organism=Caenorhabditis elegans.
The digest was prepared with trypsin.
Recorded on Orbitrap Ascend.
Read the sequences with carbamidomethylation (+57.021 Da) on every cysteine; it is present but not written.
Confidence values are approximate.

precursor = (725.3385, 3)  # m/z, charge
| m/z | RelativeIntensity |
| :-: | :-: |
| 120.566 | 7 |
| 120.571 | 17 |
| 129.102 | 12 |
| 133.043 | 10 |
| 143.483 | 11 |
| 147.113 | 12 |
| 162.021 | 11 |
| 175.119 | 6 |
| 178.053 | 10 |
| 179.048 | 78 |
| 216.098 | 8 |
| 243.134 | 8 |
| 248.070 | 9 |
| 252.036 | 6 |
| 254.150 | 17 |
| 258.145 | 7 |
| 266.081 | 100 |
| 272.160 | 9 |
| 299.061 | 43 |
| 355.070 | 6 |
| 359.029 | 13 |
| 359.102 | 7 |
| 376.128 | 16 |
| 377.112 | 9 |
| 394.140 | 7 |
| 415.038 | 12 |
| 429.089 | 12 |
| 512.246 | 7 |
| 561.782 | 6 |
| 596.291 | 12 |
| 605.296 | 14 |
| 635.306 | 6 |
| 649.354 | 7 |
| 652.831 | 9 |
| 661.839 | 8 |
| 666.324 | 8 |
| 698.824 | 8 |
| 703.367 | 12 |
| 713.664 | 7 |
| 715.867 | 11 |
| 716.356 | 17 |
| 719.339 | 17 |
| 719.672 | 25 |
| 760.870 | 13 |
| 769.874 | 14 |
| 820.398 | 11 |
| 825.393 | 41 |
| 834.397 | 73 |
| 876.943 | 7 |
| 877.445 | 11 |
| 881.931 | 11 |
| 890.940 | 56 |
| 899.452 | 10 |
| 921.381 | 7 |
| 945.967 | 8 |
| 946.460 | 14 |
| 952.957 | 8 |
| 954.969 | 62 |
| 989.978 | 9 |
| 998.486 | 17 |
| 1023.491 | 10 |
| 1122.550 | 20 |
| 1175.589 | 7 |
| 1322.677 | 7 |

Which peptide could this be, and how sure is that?
GTIANDKGEHVSIESEIQSC (99%)

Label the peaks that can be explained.
133.043 (imm(C(cam))); 179.048 (y1); 216.098 (internal QS); 243.134 (internal IE); 248.070 (y2-H2O); 254.150 (b3-H2O); 266.081 (y2); 272.160 (b3); 376.128 (y3-H2O); 377.112 (y3-NH3); 394.140 (y3); 512.246 (b10++); 561.782 (b11++); 596.291 (b12-H2O++); 605.296 (b12++); 652.831 (b13-H2O++); 661.839 (b13++); 719.339 (precursor-H2O+++); 719.672 (precursor-H2O+++ isotope); 760.870 (b15-H2O++); 769.874 (b15++); 825.393 (b16-H2O++); 834.397 (b16++); 881.931 (b17-H2O++); 890.940 (b17++); 945.967 (b18-H2O++); 946.460 (b18-NH3++); 954.969 (b18++); 989.978 (b19-NH3++); 998.486 (b19++); 1023.491 (b10); 1122.550 (b11); 1322.677 (b13)